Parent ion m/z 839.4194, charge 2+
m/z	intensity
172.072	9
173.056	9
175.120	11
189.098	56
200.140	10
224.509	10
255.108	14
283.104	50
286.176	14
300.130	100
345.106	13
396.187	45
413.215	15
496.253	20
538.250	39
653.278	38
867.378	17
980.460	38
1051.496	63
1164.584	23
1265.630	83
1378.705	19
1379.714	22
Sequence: (+57.02)-NQITLALVDDEFDK (0.55); or anything else (0.45)
Neutral mass: 1676.824 Da
Peak assignments:
* 172.072 = b1
* 283.104 = b2-NH3
* 286.176 = int. TLA
* 300.130 = b2
* 396.187 = b3-NH3
* 413.215 = b3
* 496.253 = b4-H2O
* 538.250 = y4
* 653.278 = y5
* 867.378 = y7
* 980.460 = y8
* 1051.496 = y9
* 1164.584 = y10
* 1265.630 = y11
* 1378.705 = y12
* 1379.714 = y12 iso1

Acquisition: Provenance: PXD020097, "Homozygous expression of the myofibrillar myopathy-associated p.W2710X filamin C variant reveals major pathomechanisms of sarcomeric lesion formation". Material from Mus musculus was analysed. Conditions of this sample: material: soleus muscle fiber sarcoplasm, laser-microdissected; extract: tryptic digest. The protease used was trypsin. Tandem mass spectra were obtained on Q Exactive.